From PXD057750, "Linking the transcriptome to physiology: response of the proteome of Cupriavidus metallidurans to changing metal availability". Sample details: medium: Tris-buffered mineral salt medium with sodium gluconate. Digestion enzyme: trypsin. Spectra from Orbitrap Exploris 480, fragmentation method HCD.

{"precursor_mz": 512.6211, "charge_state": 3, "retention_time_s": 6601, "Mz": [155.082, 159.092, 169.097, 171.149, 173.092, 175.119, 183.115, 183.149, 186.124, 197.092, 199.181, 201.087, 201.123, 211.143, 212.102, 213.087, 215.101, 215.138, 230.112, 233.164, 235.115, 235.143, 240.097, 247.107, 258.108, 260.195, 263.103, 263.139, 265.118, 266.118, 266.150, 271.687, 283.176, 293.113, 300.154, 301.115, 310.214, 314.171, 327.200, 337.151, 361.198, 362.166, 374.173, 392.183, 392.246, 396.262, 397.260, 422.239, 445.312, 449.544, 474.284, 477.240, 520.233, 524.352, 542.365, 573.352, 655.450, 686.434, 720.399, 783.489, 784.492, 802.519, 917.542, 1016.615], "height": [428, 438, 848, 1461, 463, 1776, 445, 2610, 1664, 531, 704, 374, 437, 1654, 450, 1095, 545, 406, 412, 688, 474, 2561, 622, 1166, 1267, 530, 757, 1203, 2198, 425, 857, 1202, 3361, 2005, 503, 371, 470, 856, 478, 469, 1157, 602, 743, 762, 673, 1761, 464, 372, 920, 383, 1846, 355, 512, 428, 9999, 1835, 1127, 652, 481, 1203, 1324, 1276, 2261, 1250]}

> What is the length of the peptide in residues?
A total of 13 residues.

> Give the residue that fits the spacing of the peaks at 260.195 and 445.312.
A residue mass of 185.116, that of lysine (K) with carbamidomethylation, matches the observed gap of 185.117.

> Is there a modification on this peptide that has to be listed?
Yes. Modification list: carbamidomethylation on K11.

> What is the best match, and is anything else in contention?
GAEYVVDFLPK[+57.0215]IK, probability 0.90

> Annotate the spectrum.
260.195 = y2+, 445.312 = y3+, 542.365 = y4+, 271.687 = y4++, 655.450 = y5+, 802.519 = y6+, 917.542 = y7+, 1016.615 = y8+, 258.108 = b3+, 520.233 = b5+, 524.352 = y4-H2O+, 240.097 = b3-H2O+, 230.112 = a3+, 314.171 = internal VVD, 374.173 = internal EYV-H2O, 392.183 = internal EYV, 396.262 = internal LPK[+57.0215]

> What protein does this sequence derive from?
Regulatory protein P-II for glutamine synthetase (glnB, Q1LQK9), residues 48 to 60.

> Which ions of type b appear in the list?
b3 and b5.

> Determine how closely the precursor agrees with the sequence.
Error +1.3 ppm vs. calculated m/z 512.6205.

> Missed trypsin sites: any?
Zero.